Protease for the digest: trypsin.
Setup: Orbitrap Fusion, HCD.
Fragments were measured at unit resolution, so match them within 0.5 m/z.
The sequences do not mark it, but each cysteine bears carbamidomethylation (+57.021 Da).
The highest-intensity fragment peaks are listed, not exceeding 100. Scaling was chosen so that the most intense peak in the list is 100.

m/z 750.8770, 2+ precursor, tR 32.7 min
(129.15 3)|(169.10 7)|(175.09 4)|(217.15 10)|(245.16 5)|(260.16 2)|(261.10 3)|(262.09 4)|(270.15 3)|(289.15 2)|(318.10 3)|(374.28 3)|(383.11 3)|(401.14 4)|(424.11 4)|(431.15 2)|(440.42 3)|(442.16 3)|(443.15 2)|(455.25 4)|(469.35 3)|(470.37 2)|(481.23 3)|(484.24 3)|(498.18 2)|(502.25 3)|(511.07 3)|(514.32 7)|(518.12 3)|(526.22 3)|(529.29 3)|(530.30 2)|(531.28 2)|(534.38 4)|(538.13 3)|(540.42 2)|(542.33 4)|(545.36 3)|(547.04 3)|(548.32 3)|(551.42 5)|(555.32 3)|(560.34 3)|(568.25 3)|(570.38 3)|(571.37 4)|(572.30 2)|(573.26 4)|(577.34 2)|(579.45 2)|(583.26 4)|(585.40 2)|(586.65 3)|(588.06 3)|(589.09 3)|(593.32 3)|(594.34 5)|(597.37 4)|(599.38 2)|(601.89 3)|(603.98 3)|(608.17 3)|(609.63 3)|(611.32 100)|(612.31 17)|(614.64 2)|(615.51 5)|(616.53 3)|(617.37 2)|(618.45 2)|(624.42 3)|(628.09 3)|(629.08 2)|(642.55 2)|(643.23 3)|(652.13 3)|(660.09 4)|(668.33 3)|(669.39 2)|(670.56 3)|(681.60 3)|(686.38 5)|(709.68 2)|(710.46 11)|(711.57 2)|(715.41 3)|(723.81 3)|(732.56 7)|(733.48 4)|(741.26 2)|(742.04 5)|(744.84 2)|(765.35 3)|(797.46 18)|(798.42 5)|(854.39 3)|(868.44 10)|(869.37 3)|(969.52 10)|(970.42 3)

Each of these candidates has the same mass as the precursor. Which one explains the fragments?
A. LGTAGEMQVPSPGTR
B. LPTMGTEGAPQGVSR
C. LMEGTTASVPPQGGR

Best fit: C
Matches among the b and y ions: 7 for A, 5 for B and 12 for C.

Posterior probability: 99%
Fragment matches: 175.09 (y1); 217.15 (a2); 245.16 (b2); 289.15 (y3); 374.28 (b3); 431.15 (b4); 593.32 (y6-H2O); 594.34 (y6-NH3); 611.32 (y6); 612.31 (y6 isotope); 686.38 (b7-H2O); 710.46 (y7); 711.57 (y7 isotope); 797.46 (y8); 798.42 (y8 isotope); 868.44 (y9); 869.37 (y9 isotope); 969.52 (y10); 970.42 (y10 isotope)